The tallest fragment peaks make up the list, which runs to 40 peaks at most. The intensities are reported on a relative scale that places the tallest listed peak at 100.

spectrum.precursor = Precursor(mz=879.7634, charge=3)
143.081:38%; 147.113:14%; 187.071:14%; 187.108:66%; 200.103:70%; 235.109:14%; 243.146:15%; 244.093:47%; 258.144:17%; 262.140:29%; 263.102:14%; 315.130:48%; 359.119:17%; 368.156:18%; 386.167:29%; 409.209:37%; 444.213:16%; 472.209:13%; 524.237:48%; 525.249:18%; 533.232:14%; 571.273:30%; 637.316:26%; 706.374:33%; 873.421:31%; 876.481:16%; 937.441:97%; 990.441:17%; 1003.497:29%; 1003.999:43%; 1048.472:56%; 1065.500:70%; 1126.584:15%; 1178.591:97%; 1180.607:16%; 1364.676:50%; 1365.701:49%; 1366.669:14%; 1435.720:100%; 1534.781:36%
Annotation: y1 = 147.113; y2 = 262.140; y3 = 409.209; y4 = 524.237; y5 = 637.316; y8 = 937.441; y9 = 1065.500; y10 = 1178.591; y11 = 1364.676; y12 = 1435.720; y13 = 1534.781; y18++ = 1003.497; b2 = 143.081; b3 = 200.103; b5 = 386.167; b6 = 533.232; y9-NH3 = 1048.472; b5-H2O = 368.156; internal AD = 187.071; internal DF-CO = 235.109; internal GAD = 244.093; internal AK(+58.01) = 258.144; internal DF = 263.102; internal AGAD = 315.130; internal GADD = 359.119; y18++ isotope = 1003.999
ID: AAGADFVGADDLVAK(+58.01)IQGGWLDFDK
Chance of being right: 0.75

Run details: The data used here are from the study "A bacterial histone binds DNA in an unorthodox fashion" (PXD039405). The sample: organism: Bdellovibrio bacteriovorus; material: cells; extract: whole cell extract; method: Q Exactive, HCD, 120 min gradient. Digestion enzyme: trypsin. Fragmentation type: HCD.